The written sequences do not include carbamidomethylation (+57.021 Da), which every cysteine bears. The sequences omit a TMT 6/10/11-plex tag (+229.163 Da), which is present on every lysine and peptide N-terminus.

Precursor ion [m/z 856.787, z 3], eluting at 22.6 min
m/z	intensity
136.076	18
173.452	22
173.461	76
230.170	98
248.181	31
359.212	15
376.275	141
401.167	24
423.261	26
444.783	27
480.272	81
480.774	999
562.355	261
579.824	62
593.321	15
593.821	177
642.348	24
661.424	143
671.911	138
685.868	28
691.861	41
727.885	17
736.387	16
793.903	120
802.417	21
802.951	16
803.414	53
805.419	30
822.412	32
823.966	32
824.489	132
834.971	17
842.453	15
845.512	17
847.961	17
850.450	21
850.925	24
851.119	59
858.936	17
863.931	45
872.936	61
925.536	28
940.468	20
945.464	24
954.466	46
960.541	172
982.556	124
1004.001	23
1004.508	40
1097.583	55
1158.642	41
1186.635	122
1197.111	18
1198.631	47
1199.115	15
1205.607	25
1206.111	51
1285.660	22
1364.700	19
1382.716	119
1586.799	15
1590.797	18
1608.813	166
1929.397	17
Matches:
1) EKEDPEPSTDGTYVWK - 99%
Formula: C107[13C]12H181N22[15N]3O37 | Calculated mass: 2567.3364 Da | Explained intensity: 80% | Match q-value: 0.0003 | From protein: Prenylcysteine oxidase 1 (PCYOX1, Q9UHG3) | Organism: Homo sapiens | Order not fixed by the main ion series: K2-E3, P5-E6
Annotated peaks: 136.076 imm Y, 230.170 intact tag, 359.212 b1, 376.275 y1, 401.167 int(PSTD), 423.261 b3++, 480.774 b4++, 562.355 y2, 593.821 b6++, 642.348 b7++, 661.424 y3, 685.868 b8++, 691.861 y10++, 736.387 b9++, 793.903 b10++, 822.412 b11++, 824.489 y4, 845.512 b3, 851.119 precursor-NH3+++, 863.931 b12-H2O++, 872.936 b12++, 925.536 y5, 945.464 b13-H2O++, 954.466 b13++, 960.541 b4, 982.556 y6, 1004.001 b14++, 1004.508 b14++ isotope, 1097.583 y7, 1158.642 a6, 1186.635 b6, 1198.631 y8, 1285.660 y9, 1364.700 y10-H2O, 1382.716 y10, 1586.799 b10, 1590.797 y12-H2O, 1608.813 y12

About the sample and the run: Sample from Homo sapiens. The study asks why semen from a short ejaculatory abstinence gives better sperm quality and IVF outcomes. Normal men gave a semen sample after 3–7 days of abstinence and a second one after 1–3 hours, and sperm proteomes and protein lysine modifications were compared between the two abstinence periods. Digest: trypsin. Instrument: Orbitrap Fusion; fragmentation: HCD.